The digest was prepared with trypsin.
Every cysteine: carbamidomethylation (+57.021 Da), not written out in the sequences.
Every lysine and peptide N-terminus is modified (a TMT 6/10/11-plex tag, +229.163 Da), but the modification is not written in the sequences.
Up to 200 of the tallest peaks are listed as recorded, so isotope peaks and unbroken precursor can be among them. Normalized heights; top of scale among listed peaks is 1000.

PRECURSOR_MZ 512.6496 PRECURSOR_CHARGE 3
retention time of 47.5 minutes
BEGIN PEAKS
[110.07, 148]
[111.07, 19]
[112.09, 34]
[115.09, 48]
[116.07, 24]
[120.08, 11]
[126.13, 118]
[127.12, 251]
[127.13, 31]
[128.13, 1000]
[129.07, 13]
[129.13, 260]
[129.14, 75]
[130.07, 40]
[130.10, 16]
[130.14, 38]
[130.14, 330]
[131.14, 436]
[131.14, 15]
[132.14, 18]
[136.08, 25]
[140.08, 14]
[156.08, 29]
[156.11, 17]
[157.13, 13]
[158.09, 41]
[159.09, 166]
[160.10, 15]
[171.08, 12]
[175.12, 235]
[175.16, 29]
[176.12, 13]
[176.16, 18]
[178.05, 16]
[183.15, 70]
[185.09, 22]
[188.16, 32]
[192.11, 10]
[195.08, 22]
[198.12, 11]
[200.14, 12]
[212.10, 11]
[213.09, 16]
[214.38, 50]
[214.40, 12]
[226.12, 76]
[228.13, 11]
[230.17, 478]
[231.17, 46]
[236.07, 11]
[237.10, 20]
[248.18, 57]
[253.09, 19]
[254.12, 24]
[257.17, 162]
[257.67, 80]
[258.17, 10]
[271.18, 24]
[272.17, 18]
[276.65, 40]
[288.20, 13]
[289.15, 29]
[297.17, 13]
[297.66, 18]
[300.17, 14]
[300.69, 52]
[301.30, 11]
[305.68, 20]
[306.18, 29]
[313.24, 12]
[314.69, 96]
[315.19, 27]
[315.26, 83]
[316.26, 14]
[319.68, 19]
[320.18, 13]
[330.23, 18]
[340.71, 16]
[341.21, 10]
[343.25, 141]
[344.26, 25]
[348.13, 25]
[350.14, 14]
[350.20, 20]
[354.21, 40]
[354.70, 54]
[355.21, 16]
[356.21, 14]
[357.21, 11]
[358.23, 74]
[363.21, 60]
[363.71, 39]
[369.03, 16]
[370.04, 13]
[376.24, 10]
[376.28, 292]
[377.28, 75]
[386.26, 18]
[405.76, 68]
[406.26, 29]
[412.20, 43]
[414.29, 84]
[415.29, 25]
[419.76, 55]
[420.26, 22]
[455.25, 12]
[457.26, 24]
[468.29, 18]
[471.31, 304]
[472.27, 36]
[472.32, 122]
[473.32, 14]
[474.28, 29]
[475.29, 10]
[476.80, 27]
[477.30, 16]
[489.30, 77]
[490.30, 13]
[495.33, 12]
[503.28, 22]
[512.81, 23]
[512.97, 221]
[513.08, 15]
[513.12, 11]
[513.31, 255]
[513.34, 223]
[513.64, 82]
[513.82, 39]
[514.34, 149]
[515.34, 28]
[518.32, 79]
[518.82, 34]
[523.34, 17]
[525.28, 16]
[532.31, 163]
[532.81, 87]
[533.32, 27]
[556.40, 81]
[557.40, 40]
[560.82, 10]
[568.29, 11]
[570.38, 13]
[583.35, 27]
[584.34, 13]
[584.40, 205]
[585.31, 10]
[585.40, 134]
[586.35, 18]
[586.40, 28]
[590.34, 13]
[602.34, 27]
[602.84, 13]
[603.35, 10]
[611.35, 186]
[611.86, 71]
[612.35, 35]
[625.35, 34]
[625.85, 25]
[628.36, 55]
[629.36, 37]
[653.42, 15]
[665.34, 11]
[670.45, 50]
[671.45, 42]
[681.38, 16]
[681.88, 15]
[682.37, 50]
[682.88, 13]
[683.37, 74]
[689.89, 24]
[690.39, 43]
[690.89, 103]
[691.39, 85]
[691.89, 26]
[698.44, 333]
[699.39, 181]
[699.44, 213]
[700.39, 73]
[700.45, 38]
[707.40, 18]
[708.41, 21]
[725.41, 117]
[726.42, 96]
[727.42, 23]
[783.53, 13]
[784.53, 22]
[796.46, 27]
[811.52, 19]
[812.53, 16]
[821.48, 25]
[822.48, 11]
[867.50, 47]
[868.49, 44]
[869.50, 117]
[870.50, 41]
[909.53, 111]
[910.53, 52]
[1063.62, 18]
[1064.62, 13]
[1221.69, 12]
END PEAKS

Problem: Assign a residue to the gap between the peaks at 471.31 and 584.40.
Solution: Gap of 113.09 observed, consistent with residue mass 113.08 for leucine or isoleucine (L/I).

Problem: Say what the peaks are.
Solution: y1 (376.28); y2²⁺ (257.17); y3 (628.36); y3²⁺ (314.69); y4 (725.41); y4²⁺ (363.21); b1 (343.25); b2 (414.29); b3 (471.31); b4 (584.40); b5 (698.44); b6 (811.52); y2-H2O (495.33); y3-H2O²⁺ (305.68); y4-H2O (707.40); y4-H2O²⁺ (354.21); y5-NH3 (821.48); a1 (315.26); a4 (556.40); a5 (670.45); a6 (783.53); int(PDH) (350.14); imm. H (110.07); tag ion (230.17); tag reporter (126.13); tag reporter (127.12); tag reporter (127.13); tag reporter (128.13); tag reporter (129.13); tag reporter (129.14); tag reporter (130.14); tag reporter (130.14); tag reporter (131.14); tag reporter (131.14); imm. H isotope (111.07); tag reporter isotope (132.14); tag ion isotope (231.17); y2²⁺ isotope (257.67); y2²⁺ 2nd isotope (258.17); y3²⁺ isotope (315.19); a1 isotope (316.26); b1 isotope (344.26); y4²⁺ isotope (363.71); y1 isotope (377.28); b2 isotope (415.29); b3 isotope (472.32); b3 2nd isotope (473.32); a4 isotope (557.40); b4 isotope (585.40); b4 2nd isotope (586.40); y3 isotope (629.36); a5 isotope (671.45); b5 isotope (699.44); b5 2nd isotope (700.45); y4 isotope (726.42); y4 2nd isotope (727.42); b6 isotope (812.53); y5-NH3 isotope (822.48)

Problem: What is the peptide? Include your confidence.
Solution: IAGINIPDHK, probability 99%